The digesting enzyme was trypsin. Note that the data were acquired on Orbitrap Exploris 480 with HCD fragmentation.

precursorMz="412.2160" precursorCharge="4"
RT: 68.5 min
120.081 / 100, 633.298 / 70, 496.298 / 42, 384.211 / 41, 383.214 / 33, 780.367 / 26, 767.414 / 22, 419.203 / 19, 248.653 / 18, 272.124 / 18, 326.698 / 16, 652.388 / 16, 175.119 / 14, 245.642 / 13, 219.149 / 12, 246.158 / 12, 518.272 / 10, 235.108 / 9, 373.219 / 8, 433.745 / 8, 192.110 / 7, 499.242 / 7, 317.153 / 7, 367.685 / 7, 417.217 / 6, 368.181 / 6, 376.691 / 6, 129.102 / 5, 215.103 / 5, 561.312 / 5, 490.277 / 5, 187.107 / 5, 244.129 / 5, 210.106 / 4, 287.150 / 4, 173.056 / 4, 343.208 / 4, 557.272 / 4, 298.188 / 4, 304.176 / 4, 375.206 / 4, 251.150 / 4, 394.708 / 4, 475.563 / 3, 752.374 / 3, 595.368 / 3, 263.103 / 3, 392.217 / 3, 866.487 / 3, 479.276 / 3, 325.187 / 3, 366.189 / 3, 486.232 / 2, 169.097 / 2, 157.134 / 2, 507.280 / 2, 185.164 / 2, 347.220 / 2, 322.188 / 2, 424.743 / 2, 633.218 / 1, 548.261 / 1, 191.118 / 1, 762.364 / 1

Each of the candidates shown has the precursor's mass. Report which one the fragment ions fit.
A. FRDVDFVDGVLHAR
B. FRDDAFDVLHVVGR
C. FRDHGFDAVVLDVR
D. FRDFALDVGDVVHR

Answer: A, FRDVDFVDGVLHAR. The number of matched b and y ions is 22 for A, 4 for B, 4 for C and 4 for D.

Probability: 99%
Matched peaks:
| m/z | ion |
|---|---|
| 175.12 | y1+ +R |
| 246.16 | y2+ +A |
| 383.21 | y3+ +H |
| 192.11 | y3++ |
| 496.30 | y4+ +L |
| 248.65 | y4++ |
| 595.37 | y5+ +V |
| 298.19 | y5++ |
| 652.39 | y6+ +G |
| 326.70 | y6++ |
| 767.41 | y7+ +D |
| 384.21 | y7++ |
| 866.49 | y8+ +V |
| 433.75 | y8++ |
| 507.28 | y9++ +F |
| 304.18 | b2+ +FR |
| 419.20 | b3+ +D |
| 210.11 | b3++ |
| 518.27 | b4+ +V |
| 633.30 | b5+ +D |
| 317.15 | b5++ |
| 780.37 | b6+ +F |
| 366.19 | y3-NH3+ |
| 479.28 | y4-NH3+ |
| 375.21 | y7-H2O++ |
| 424.74 | y8-H2O++ |
| 287.15 | b2-NH3+ |
| 490.28 | a4+ |
| 752.37 | a6+ |
| 173.06 | DG internal |
| 187.11 | DV-CO internal |
| 215.10 | DV internal |
| 235.11 | DF-CO internal |
| 251.15 | LH internal |
| 263.10 | DF internal |
| 272.12 | VDG internal |
| 322.19 | LHA internal |
| 486.23 | RDVD internal |
| 120.08 | imm F |